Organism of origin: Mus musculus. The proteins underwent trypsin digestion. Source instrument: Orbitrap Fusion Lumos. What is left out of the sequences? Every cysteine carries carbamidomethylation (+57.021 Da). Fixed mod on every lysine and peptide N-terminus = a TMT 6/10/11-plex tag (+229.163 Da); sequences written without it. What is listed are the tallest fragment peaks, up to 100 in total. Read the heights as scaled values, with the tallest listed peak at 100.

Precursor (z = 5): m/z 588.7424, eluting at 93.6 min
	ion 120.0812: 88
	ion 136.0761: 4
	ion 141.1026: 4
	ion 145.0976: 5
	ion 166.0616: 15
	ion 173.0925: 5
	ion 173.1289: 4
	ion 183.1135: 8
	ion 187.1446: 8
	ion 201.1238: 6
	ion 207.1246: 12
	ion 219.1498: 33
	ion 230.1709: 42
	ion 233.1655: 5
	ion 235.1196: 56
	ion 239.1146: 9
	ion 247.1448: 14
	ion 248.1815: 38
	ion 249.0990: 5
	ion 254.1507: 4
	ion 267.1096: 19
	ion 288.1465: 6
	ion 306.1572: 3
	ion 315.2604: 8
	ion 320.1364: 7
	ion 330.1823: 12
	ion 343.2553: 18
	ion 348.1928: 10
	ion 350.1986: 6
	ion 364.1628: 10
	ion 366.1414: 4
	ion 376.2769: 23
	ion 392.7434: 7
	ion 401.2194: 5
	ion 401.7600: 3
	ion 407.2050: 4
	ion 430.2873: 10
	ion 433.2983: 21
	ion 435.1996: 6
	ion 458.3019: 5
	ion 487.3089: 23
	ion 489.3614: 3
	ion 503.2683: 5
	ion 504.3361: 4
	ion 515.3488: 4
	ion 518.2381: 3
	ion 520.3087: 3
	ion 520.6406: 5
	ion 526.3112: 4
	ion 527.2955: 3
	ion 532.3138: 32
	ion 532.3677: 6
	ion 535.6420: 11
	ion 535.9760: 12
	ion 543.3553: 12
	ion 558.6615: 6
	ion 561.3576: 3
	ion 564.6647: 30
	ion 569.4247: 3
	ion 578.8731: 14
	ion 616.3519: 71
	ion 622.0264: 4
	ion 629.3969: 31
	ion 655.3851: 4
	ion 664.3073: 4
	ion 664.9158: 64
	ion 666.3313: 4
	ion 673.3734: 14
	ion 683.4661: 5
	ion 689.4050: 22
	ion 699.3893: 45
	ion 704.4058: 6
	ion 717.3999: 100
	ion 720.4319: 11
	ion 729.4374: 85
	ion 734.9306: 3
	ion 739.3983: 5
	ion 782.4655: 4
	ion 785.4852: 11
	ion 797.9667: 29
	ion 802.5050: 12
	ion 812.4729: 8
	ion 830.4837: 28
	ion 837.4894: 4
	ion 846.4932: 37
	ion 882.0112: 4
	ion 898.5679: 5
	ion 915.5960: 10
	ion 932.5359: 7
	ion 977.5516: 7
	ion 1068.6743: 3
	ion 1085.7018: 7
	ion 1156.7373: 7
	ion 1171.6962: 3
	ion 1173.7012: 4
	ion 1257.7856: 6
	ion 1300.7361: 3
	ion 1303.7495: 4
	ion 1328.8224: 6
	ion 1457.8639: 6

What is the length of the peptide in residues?
24 residues.

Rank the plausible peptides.
ISGETIFVTAPHEATAGIIGVNRK (confident, 99%)

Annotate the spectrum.
717.3999: b5, 120.0812: imm(F), 729.4374: y12(2+), 616.3519: b4, 664.9158: y11(2+), 235.1196: internal PH, 699.3893: b5-18, 230.1709: whole tag, 846.4932: y14(2+), 219.1498: internal FV-28, 532.3138: y13(3+), 629.3969: y10(2+), 564.6647: y14(3+), 797.9667: y13(2+), 830.4837: b6, 376.2769: y1, 487.3089: b3, 689.4050: a5, 267.1096: internal HE, 343.2553: b1, 578.8731: y9(2+), 247.1448: internal FV, 330.1823: internal FVT-18, 207.1246: internal PH-28, 802.5050: y5, 543.3553: y8(2+), 785.4852: y5-17, 720.4319: y12-18(2+), 915.5960: y6, 364.1628: internal PHE, 348.1928: internal FVT, 430.2873: b2, 239.1146: internal HE-28, 812.4729: b6-18, 183.1135: internal VT-18, 315.2604: a1, 977.5516: b7, 1085.7018: y8, 1156.7373: y9, 932.5359: y16(2+), 1328.8224: y11, 1457.8639: y12, 435.1996: internal APHE, 201.1238: internal VT, 1257.7856: y10, 145.0976: internal TA-28, 898.5679: y6-17, 173.0925: internal TA, 458.3019: y6(2+), 249.0990: internal HE-18, 622.0264: y16(3+), 407.2050: internal TAPH, 173.1289: internal VT-28, 882.0112: y15(2+), 515.3488: y2-17, 837.4894: y14-18(2+), 401.7600: y5(2+), 306.1572: internal APH, 1068.6743: y8-17

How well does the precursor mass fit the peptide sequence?
From the calculated m/z, 588.7402, an error of +3.7 ppm follows.

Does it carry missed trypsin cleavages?
Yes, 1; the enzyme did not cut after R23.